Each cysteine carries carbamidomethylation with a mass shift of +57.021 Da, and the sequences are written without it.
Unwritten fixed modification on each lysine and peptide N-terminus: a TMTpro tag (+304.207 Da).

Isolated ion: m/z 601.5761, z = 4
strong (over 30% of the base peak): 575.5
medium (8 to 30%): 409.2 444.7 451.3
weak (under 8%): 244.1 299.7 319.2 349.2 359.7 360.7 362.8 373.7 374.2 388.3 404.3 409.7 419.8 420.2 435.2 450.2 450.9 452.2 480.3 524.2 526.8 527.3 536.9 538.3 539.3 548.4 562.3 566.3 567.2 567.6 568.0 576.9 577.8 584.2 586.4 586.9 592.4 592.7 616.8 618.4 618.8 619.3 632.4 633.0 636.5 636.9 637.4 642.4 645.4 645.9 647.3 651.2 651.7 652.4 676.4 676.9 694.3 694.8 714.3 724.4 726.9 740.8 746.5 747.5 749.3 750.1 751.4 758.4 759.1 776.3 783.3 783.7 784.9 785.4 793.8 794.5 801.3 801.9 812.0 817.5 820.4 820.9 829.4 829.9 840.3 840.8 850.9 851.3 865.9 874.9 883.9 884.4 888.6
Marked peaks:
mz,ion
451.3,y1
637.4,y2
647.3,b3
746.5,b4
817.5,b5
409.2,b5 2+
888.6,b6
444.7,b6 2+
452.2,y1 M+1
747.5,b4 M+1
Top hit: VQDVAAQDTGYINSWK
Confidence: 0.99
Modifications: only the fixed ones
Formula: C95[13C]14H169N23[15N]4O33
Explained intensity: 19%
Backbone bonds with an ion: 6 of 15
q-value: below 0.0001
Residues the ladder does not order: V1-D3, Q7-S14

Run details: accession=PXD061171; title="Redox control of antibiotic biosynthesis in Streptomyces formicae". Origin (species): Streptomyces formicae. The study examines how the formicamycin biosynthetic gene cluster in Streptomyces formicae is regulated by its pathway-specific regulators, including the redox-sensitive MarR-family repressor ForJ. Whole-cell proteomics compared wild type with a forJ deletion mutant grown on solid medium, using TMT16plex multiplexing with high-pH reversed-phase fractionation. Recorded for this sample: material: whole-cell biomass; medium: SFM agar; time: 5 days growth. Protein cleavage by trypsin. MS2 spectra: CID, acquired on Orbitrap Eclipse. Fragment tolerance: 0.5 m/z.